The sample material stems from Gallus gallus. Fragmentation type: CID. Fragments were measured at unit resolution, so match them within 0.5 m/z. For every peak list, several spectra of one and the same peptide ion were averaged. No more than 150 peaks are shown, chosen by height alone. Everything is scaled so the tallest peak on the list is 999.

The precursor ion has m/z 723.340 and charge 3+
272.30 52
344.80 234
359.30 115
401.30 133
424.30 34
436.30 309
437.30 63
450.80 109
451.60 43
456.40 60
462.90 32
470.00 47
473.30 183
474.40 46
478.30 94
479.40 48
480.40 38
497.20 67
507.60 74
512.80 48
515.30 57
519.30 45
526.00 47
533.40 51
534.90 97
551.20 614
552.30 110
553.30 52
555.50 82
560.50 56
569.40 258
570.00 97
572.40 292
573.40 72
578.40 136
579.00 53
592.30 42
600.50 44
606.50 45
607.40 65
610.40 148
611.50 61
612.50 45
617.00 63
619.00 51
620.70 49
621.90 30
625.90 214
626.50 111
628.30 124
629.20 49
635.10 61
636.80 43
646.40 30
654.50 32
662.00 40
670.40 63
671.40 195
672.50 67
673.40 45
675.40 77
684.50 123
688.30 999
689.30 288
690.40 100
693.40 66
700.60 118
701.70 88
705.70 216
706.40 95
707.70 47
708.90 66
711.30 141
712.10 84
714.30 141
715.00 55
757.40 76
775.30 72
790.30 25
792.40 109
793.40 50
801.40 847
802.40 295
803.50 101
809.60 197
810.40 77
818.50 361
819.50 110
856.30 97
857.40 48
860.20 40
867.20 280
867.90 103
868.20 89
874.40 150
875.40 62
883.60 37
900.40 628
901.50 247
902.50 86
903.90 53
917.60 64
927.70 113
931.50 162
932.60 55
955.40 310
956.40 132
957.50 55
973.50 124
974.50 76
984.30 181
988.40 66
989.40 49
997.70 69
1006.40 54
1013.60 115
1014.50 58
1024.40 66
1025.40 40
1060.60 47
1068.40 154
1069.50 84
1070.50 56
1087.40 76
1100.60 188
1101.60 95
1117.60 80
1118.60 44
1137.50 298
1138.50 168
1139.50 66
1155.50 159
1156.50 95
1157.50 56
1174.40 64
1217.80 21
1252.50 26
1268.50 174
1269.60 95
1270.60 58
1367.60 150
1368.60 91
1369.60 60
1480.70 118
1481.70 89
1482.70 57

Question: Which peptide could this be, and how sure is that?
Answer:
1. RMAC(cam)SEGYLSIVIHDTC(cam)R, 99%

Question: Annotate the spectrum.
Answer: 436.30 y3, 551.20 y4, 688.30 y5, 344.80 y5++, 801.40 y6, 401.30 y6++, 900.40 y7, 450.80 y7++, 1013.60 y8, 1100.60 y9, 607.40 y10++, 359.30 b3, 519.30 b4, 792.40 b7, 955.40 b8, 478.30 b8++, 1068.40 b9, 534.90 b9++, 1155.50 b10, 1268.50 b11, 1367.60 b12, 684.50 b12++, 1480.70 b13, 809.60 b14++, 867.20 b15++, 917.60 b16++, 775.30 b7-NH3, 1137.50 b10-H2O, 569.40 b10-H2O++, 625.90 b11-H2O++, 578.40 b10++ or b15+++, 437.30 y3 13C, 552.30 y4 13C, 689.30 y5 13C, 793.40 b7 13C, 802.40 y6 13C, 901.50 y7 13C, 956.40 b8 13C, 1014.50 y8 13C, 1069.50 b9 13C, 1101.60 y9 13C, 1138.50 b10-H2O 13C, 1156.50 b10 13C, 1269.60 b11 13C, 1368.60 b12 13C, 1481.70 b13 13C

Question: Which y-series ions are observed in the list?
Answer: y3, y4, y5, y6, y7, y8, y9 and y10.

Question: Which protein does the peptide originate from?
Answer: Albumin (ALB, P19121), residues 473 to 490.

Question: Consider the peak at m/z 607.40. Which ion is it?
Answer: At m/z 607.40: y10++, corresponding to the last 10 residues (LSIVIHDTCR), charge 2+.

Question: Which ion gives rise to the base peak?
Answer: For m/z 688.30, the assignment is y5: the last 5 residues (HDTCR), charge 1+.